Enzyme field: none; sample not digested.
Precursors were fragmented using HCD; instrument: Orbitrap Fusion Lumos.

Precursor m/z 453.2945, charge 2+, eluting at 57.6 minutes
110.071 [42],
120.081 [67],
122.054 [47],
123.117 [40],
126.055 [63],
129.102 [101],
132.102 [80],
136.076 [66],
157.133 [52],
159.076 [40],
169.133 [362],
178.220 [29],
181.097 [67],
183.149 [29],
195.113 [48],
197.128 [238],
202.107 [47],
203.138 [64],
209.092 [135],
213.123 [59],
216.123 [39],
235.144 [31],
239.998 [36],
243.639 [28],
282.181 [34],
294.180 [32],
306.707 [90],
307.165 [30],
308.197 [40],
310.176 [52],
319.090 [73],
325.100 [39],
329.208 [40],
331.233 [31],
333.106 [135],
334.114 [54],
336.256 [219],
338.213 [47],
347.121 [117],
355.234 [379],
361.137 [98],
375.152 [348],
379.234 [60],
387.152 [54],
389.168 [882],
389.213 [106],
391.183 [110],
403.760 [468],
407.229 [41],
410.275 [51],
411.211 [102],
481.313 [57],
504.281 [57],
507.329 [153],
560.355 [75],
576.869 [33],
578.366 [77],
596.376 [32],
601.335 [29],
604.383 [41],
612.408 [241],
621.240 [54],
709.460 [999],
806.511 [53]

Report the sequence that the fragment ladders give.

The 2+ precursor at m/z 453.2945 corresponds to a neutral mass of 904.574 Da.

The y-ion series, read from the C-terminus, with a start of 19.018 (water plus a proton):
y1 132.102: +113.084 = L/I
y2 203.138: +71.036 = A
y3 331.233: +128.095 = K
y? 612.408: +281.175 = a gap (residues unknown)
y? 709.460: +97.052 = P
y? 806.511: +97.051 = P
Intact peptide (MH+) less the final y ion: 99.07 = V

b series from the N-terminal end, starting value H+ (1.007):
b2 197.128: +196.121 = perhaps P + V (order unknown)
b3 294.180: +97.052 = P

Sequence with mass gaps: VPP{281.175}KAL. Any L could be I.

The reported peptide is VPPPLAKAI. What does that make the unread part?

281.175 = PLA (calculated 281.174)
The peptide's calculated mass is 904.575 Da.

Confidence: 99%
Peak assignments:
- 709.460: y7
- 403.760: y8²⁺
- 355.234: y7²⁺
- 169.133: a2
- 612.408: y6
- 197.128: b2
- 507.329: int(PPLAK)
- 306.707: y6²⁺
- 132.102: y1
- 578.366: int(PPLAKA)
- 203.138: y2
- 379.234: b8-NH3²⁺
- 481.313: int(PLAKA)
- 806.511: y8
- 410.275: int(PLAK)
- 195.113: int(PP)
- 604.383: int(PPPLAK)
- 308.197: int(PPL)
- 282.181: int(PLA)
- 294.180: b3
- 331.233: y3